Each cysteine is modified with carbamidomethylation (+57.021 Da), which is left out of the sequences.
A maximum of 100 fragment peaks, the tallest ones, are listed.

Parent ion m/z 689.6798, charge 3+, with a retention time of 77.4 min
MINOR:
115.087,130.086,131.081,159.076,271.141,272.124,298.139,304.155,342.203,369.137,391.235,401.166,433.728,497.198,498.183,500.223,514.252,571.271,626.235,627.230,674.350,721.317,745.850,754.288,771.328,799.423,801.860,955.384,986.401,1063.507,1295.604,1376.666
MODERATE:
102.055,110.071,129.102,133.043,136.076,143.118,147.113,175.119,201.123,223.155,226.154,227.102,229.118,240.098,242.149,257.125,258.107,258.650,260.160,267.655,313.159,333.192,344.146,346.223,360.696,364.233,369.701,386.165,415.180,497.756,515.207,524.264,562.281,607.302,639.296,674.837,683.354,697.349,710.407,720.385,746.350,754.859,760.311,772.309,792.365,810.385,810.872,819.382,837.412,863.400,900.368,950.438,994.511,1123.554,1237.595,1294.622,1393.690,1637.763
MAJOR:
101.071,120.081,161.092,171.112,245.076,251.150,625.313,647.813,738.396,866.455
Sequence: HLICTLQQENGVDEVAVAA, probability 0.99
Formula: C87H143N25O31S; Calculated monoisotopic mass: 2066.0103 Da; Mass error: +3.5 ppm; Explained intensity: 73%; Bonds covered: 15 of 18; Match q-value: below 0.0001; From protein: Glycine cleavage system P protein (AXG93_1062s1130, A0A176W5Y8)
Peaks accounted for:
y2: 161.09
b11^2+: 647.81
b6: 738.40
b5: 625.31
b7: 866.46
DE internal: 245.08
VA internal: 171.11
immonium Q: 101.07
b2: 251.15
b3: 364.23
b8: 994.51
b5-H2O: 607.30
VA-CO internal: 143.12
b4: 524.26
b9: 1123.55
VDE internal: 344.15
immonium E: 102.06
b6-H2O: 720.39
b14-NH3^2+: 810.87
immonium H: 110.07
b6^2+: 369.70
b13-NH3^2+: 746.35
b11: 1294.62
b9^2+: 562.28
QE internal: 258.11
b12^2+: 697.35
y3: 260.16
b12: 1393.69
QQE internal: 386.17
b14^2+: 819.38
y3-H2O: 242.15
b6-H2O^2+: 360.70
b11-NH3^2+: 639.30
b8^2+: 497.76
DEVA internal: 415.18
b10: 1237.60
b5^2+: 313.16
b3-H2O: 346.22
b13^2+: 754.86
QQ internal: 257.13
a2: 223.16
EV-CO internal: 201.12
EV internal: 229.12
QE-H2O internal: 240.10
immonium C(cam): 133.04
b14: 1637.76
b13-H2O^2+: 745.85
GVDE internal: 401.17
b7^2+: 433.73
b12-NH3: 1376.67
GVD internal: 272.12
b5-H2O^2+: 304.16
NGV internal: 271.14

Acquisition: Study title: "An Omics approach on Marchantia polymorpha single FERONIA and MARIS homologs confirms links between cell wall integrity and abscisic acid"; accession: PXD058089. Species sampled: Marchantia polymorpha. Recorded for this sample: run type: fraction series; material: thallus with rhizoids; pooled conditions: Tak-1, Tak-2, Mpfer-1, Mpmri-1; extract: strong cation exchange fractionation; fraction: SCX fraction 8. Proteins were digested with trypsin. Acquired on Q Exactive Plus with HCD.